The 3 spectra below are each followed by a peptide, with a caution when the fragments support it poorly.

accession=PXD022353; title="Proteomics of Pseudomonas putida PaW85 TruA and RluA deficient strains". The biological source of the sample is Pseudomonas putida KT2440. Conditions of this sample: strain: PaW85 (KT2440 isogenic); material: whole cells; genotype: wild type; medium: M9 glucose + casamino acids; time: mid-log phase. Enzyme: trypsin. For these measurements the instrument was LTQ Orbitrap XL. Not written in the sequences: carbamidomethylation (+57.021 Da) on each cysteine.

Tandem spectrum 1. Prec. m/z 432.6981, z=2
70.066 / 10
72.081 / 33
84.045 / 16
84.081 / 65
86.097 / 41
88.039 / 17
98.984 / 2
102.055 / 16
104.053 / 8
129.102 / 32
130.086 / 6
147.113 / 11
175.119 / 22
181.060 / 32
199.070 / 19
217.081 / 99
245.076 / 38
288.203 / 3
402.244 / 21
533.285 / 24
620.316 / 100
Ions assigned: 175.12 is y(1) | 288.20 is y(2) | 402.24 is y(3) | 533.29 is y(4) | 620.32 is y(5) | 245.08 is b(2) | 88.04 is a(1) | 217.08 is a(2) | 84.05 is imm(E-H2O) | 86.10 is imm(L/I) | 102.06 is imm(E) | 104.05 is imm(M)
Peptide call: DESMNIR
Confidence: 0.99
Close rivals: n/a

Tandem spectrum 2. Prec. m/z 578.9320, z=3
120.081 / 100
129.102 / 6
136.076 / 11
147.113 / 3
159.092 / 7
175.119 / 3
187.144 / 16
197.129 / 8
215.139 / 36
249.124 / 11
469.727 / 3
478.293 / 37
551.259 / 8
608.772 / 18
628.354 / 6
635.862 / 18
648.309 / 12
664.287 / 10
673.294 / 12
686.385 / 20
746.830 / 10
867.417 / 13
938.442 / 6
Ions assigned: 147.11 is y(1) | 867.42 is y(8) | 938.44 is y(9) | 469.73 is y(9)^2 | 551.26 is y(10)^2 | 608.77 is y(11)^2 | 673.29 is y(12)^2 | 746.83 is y(13)^2 | 129.10 is y(1)-H2O | 664.29 is y(12)-H2O^2 | 215.14 is a(2) | 120.08 is imm(F) | 136.08 is imm(Y)
Peptide call: ELFEDYAGGMRDGFK
Confidence: 0.99
Close rivals: n/a

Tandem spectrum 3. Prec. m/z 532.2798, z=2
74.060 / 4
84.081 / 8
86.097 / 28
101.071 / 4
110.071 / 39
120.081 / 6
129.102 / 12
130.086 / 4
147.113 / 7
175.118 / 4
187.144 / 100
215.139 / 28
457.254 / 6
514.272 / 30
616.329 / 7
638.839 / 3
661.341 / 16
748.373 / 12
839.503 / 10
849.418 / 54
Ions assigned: 175.12 is y(1) | 457.25 is y(4) | 514.27 is y(5) | 661.34 is y(6) | 748.37 is y(7) | 849.42 is y(8) | 215.14 is b(2) | 74.06 is a(1) | 187.14 is a(2) | 86.10 is imm(L/I) | 120.08 is imm(F)
Peptide call: TITSFGPANR
Confidence: 0.50
Close rivals: TLTSFGPANR 0.50